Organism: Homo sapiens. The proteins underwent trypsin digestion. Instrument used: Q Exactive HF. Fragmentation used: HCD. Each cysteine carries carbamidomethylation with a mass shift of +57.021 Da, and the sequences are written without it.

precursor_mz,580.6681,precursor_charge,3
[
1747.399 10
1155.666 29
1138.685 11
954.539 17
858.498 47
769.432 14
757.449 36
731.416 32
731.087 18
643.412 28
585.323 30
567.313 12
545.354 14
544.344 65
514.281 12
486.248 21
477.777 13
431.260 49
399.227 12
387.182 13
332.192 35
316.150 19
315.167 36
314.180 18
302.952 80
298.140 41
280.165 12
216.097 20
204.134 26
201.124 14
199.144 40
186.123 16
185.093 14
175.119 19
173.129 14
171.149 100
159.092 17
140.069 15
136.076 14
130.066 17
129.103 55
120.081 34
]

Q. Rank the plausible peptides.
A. VVDSLAPSITNVLVQGK (prob. 99%)

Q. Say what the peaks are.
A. 204.134: y2, 332.192: y3, 431.260: y4, 544.344: y5, 643.412: y6, 757.449: y7, 858.498: y8, 1155.666: y11, 199.144: b2, 514.281: b5, 585.323: b6, 129.103: y1-H2O, 186.123: y2-H2O, 314.180: y3-H2O, 315.167: y3-NH3, 567.313: b6-H2O, 171.149: a2, 173.129: int SL-CO, 185.093: int PS, 201.124: int SL, 216.097: int TN, 298.140: int DSL-H2O, 316.150: int DSL